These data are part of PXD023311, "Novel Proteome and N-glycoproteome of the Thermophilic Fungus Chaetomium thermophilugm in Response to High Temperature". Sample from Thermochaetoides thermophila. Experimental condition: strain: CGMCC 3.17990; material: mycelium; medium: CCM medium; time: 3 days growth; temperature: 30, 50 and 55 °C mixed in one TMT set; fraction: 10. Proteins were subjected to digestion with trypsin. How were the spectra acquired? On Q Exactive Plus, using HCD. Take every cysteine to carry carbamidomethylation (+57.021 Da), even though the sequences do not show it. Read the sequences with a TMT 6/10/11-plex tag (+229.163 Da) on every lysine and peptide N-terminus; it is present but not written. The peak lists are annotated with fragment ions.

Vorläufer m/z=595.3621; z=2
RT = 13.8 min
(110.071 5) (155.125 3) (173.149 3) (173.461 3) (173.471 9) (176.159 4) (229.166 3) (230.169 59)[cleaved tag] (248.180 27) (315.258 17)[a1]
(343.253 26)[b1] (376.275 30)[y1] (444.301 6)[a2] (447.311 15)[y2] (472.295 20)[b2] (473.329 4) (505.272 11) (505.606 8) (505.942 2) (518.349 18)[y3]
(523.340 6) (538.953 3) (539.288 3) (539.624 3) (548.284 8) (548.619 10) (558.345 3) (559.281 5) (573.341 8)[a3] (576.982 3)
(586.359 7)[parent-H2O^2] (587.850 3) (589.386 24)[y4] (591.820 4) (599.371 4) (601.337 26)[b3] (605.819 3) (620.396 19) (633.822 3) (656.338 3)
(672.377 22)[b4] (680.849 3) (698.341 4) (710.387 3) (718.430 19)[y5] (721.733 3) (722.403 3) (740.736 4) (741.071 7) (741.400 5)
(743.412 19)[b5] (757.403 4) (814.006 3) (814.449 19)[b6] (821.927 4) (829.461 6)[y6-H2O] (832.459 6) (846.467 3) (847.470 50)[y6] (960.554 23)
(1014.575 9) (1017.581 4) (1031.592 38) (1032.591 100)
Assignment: IEEAAAK
Probability correct: 90%
Competing matches: LEEAAAK (10%)
PTMs: only the fixed ones; Mass error: -2.0 ppm; Bond coverage: 6 of 6; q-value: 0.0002